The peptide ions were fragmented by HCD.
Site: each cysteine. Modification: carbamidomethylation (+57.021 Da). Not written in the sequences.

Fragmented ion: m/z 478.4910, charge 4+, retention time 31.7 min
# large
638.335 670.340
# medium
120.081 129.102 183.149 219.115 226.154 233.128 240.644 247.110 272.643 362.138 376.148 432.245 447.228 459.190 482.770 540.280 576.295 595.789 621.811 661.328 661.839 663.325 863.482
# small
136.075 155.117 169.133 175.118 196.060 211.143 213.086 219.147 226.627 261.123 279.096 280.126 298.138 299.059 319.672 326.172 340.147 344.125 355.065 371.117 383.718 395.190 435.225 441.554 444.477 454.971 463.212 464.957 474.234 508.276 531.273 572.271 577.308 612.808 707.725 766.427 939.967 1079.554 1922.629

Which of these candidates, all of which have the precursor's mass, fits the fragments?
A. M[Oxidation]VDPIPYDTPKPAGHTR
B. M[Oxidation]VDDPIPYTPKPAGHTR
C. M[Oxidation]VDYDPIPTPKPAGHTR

Candidate A, M[Oxidation]VDPIPYDTPKPAGHTR.

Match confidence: very high
Interpreted peaks:
  175.12 y1
  638.34 y6
  319.67 y6(2+)
  766.43 y7
  383.72 y7(2+)
  863.48 y8
  432.25 y8(2+)
  482.77 y9(2+)
  1079.55 y10
  540.28 y10(2+)
  621.81 y11(2+)
  670.34 y12(2+)
  447.23 y12(3+)
  247.11 b2
  362.14 b3
  459.19 b4
  572.27 b5
  531.27 y10-H2O(2+)
  612.81 y11-H2O(2+)
  661.33 y12-H2O(2+)
  298.14 b3-CH4SO
  344.13 b3-H2O
  395.19 b4-CH4SO
  508.28 b5-CH4SO
  219.12 a2
  474.23 precursor-NH3(4+)
  183.15 internal PI-CO
  211.14 internal PI
  213.09 internal DP
  226.15 internal PK
  233.13 internal PY-CO
  261.12 internal PY
  279.10 internal YD
  326.17 internal DPI
  376.15 internal PYD
  136.08 immonium Y